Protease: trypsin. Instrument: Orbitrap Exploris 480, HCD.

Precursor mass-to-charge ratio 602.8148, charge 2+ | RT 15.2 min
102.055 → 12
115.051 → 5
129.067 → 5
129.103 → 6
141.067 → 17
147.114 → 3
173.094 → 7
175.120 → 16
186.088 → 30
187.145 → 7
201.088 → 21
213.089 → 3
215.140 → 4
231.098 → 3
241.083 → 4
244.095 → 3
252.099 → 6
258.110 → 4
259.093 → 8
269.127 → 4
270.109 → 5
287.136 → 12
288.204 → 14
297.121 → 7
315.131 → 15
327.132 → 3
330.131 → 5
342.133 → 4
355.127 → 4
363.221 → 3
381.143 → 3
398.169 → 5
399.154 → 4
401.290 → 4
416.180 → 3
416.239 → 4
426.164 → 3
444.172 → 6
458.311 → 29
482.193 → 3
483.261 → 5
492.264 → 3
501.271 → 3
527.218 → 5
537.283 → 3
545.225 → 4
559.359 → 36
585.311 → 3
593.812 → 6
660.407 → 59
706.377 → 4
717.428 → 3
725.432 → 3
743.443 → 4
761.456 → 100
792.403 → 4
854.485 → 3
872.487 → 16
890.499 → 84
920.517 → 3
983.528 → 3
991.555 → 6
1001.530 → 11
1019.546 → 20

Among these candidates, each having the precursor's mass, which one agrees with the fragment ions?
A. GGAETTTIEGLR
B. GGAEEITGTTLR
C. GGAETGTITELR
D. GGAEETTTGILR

D - GGAEETTTGILR. For the b and y ions, the match counts are 8 for A, 9 for B, 8 for C and 14 for D.

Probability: 0.99
Marked peaks: 761.46 y7, 890.50 y8, 660.41 y6, 559.36 y5, 186.09 b3, 458.31 y4, 201.09 int. AE, 1019.55 y9, 872.49 y8-H2O, 175.12 y1, 315.13 b4, 288.20 y2, 287.14 a4, 102.06 E immonium, 1001.53 y9-H2O, 259.09 int. EE, 297.12 b4-H2O, 173.09 int. AE-CO, 593.81 precursor-H2O++, 444.17 b5, 115.05 b2, 527.22 b6-H2O, 129.07 int. GA, 330.13 int. AEE, 241.08 int. EE-H2O, 743.44 y7-H2O, 545.23 b6, 258.11 int. GAE, 401.29 y3, 416.18 a5, 213.09 int. ET-H2O, 231.10 int. ET, 501.27 y9-H2O++, 426.16 b5-H2O, 537.28 y10-NH3++